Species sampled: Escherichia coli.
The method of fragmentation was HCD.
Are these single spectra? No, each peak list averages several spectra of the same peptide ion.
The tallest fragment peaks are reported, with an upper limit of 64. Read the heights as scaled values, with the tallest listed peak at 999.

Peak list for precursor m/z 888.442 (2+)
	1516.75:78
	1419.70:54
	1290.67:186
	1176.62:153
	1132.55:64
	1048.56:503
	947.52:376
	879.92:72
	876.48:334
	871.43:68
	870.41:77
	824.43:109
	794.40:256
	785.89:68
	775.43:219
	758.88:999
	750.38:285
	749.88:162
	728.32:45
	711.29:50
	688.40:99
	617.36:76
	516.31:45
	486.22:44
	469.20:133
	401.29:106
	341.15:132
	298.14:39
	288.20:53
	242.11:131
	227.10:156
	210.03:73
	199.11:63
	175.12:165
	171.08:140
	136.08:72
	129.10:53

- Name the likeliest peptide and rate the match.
  TSAPENQTATSATDLLR (99%)

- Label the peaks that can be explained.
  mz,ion
171.08,b2-H2O
175.12,y1
199.11,internal PE-CO
227.10,internal PE
242.11,b3-H2O
288.20,y2
298.14,internal APE
341.15,internal PEN
401.29,y3
469.20,internal PENQ
486.22,b5
516.31,y4
617.36,y5
688.40,y6
711.29,b7-NH3
728.32,b7
749.88,y14-H2O++
750.38,y14-NH3++
758.88,y14++
775.43,y7
785.89,y15-NH3++
794.40,y15++
876.48,y8
879.92,p-NH3++
947.52,y9
1048.56,y10
1176.62,y11
1290.67,y12
1419.70,y13
1516.75,y14

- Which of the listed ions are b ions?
  b5 and b7.

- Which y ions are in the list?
  y1, y2, y3, y4, y5, y6, y7, y8, y9, y10, y11, y12, y13, y14 and y15.

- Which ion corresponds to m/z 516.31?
  Peak m/z 516.31 -> y4: the last 4 residues (DLLR), charge 1+.

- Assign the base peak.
  m/z 758.88 = y14++; the last 14 residues (PENQTATSATDLLR), charge 2+.